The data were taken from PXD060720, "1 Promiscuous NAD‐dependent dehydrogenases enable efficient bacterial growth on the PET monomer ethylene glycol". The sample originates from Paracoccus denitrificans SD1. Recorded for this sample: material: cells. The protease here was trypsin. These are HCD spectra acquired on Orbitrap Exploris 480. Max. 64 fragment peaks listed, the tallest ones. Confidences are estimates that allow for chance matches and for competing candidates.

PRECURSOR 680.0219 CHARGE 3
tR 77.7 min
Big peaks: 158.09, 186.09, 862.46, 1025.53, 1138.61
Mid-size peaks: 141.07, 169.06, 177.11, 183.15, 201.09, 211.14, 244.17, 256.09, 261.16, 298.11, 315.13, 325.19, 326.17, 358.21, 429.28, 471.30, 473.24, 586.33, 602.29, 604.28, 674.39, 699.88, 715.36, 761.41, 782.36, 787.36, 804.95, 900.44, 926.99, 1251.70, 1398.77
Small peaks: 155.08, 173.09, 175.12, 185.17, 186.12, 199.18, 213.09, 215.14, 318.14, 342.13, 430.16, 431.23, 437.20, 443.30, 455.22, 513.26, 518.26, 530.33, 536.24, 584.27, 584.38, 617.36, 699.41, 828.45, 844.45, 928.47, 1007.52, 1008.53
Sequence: NAEDPLFILYTSGSTGKPK - almost certain, 99%
Modifications: none
Chemical formula: C92H144N22O30
Error: +1.0 ppm
Source protein: Acetyl-coenzyme A synthetase (acsA, A1BAR9)
Labelled peaks: 158.09 = a2, 169.06 = b2-NH3, 173.09 = AE-CO internal, 183.15 = PL-CO internal, 186.09 = b2, 186.12 = GK internal, 201.09 = AE internal, 211.14 = PL internal, 213.09 = DP internal, 244.17 = y2, 261.16 = LF internal, 298.11 = b3-NH3, 315.13 = b3, 326.17 = DPL internal, 342.13 = EDP internal, 358.21 = PLF internal, 429.28 = y4, 430.16 = b4, 455.22 = EDPL internal, 471.30 = PLFI internal, 473.24 = DPLF internal, 513.26 = y10^2, 530.33 = y5, 584.38 = PLFIL internal, 617.36 = y6, 674.39 = y7, 699.88 = y13^2, 761.41 = y8, 787.36 = b7, 804.95 = y15^2, 844.45 = y9-H2O, 862.46 = y9, 900.44 = b8, 926.99 = y17^2, 1007.52 = y10-H2O, 1008.53 = y10-H2O iso1, 1025.53 = y10, 1138.61 = y11, 1251.70 = y12, 1398.77 = y13